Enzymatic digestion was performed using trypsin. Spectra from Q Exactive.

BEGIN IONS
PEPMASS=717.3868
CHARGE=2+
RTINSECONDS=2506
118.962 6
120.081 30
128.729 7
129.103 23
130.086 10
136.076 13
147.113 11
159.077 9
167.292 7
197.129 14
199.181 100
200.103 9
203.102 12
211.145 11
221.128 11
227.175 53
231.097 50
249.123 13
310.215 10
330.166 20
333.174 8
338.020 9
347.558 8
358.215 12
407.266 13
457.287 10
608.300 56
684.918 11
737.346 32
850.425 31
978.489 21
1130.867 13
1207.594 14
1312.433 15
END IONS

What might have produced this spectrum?
  LIASAQIEFQGEK	near certain

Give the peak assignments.
147.11 [y1+], 333.17 [y3+], 608.30 [y5+], 737.35 [y6+], 850.43 [y7+], 978.49 [y8+], 1207.59 [y11+], 227.18 [b2+], 129.10 [y1-H2O+], 130.09 [y1-NH3+], 199.18 [a2+], 159.08 [int(AS)], 200.10 [int(AQ)], 120.08 [imm. F]

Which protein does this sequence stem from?
Oligoendopeptidase F (TPE_0617, S5ZYI4, Treponema pedis), residues 156 to 168.